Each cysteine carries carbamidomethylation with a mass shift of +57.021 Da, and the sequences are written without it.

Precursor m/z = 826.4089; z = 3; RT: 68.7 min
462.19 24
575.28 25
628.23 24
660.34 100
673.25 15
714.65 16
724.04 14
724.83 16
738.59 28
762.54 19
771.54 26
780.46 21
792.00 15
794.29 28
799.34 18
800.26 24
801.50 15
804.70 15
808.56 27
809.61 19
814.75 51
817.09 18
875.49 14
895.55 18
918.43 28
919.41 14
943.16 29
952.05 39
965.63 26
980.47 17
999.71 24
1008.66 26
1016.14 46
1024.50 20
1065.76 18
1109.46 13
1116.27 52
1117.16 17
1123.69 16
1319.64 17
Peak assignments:
462.19: y4
575.28: y5
673.25: b12²⁺
724.04: b13²⁺
771.54: b14-H2O²⁺
780.46: b14²⁺
875.49: b8
895.55: b16²⁺
918.43: y8
919.41: y8 13C
943.16: b17-H2O²⁺
952.05: b17²⁺
965.63: y17²⁺
999.71: b18-H2O²⁺
1008.66: b18²⁺
1016.14: y18²⁺
1065.76: y19²⁺
1116.27: y20²⁺
1123.69: b20²⁺
What it could be:
#1 VFTVTGNRPDEETIDDLIETGR | 99%
Molecular formula: C105H169N29O40 | Error: -1.3 ppm | Backbone bonds with an ion: 12 of 21 | Neutral mass: 2476.205 Da | Order taken from the database: V1-F2, G6-R8, P9-E12, E19-T20, G21-R22

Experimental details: Proteolytic enzyme: trypsin. Fragmentation type: CID. Fragments were measured at unit resolution, so match them within 0.5 m/z.